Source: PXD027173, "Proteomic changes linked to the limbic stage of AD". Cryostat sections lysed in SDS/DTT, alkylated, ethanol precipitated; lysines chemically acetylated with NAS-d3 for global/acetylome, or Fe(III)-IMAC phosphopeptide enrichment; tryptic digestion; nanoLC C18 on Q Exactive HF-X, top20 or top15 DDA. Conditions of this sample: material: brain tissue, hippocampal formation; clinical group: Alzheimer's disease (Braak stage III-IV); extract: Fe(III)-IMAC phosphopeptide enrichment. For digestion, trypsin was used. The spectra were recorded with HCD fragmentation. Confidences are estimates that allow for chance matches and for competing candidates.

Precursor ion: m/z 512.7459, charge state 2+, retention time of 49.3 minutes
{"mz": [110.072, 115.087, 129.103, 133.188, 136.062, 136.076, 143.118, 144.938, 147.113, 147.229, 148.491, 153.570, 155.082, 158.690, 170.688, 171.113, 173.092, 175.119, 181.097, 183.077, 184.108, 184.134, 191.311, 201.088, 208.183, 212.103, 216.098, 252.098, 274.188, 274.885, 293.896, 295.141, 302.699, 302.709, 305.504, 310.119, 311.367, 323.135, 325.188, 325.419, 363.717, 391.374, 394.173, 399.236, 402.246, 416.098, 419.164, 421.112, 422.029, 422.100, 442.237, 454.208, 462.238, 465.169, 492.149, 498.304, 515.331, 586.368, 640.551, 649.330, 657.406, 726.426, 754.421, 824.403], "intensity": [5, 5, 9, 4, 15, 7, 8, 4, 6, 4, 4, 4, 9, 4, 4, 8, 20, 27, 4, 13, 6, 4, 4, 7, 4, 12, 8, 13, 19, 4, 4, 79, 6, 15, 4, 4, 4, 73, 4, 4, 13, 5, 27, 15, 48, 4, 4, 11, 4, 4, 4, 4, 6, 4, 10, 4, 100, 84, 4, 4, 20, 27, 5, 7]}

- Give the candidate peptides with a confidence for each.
  EAS(ph)AALQVR - secure, 99%

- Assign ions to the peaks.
  175.12 [y1] | 274.19 [y2] | 402.25 [y3] | 515.33 [y4] | 586.37 [y5] | 657.41 [y6] | 824.40 [y7] | 201.09 [b2] | 498.30 [y4-NH3] | 726.43 [y7-H3PO4] | 363.72 [y7-H3PO4++] | 399.24 [y8-H3PO4++] | 183.08 [b2-H2O] | 421.11 [b4-H2O] | 492.15 [b5-H2O] | 173.09 [a2]

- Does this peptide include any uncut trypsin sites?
  None were missed.

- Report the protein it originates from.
  Caskin-1 (CASKIN1, Q8WXD9), residues 279 to 287.

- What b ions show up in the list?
  b2.

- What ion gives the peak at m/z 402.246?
  The signal at m/z 402.246 corresponds to y3, namely the last 3 residues (QVR), charge 1+.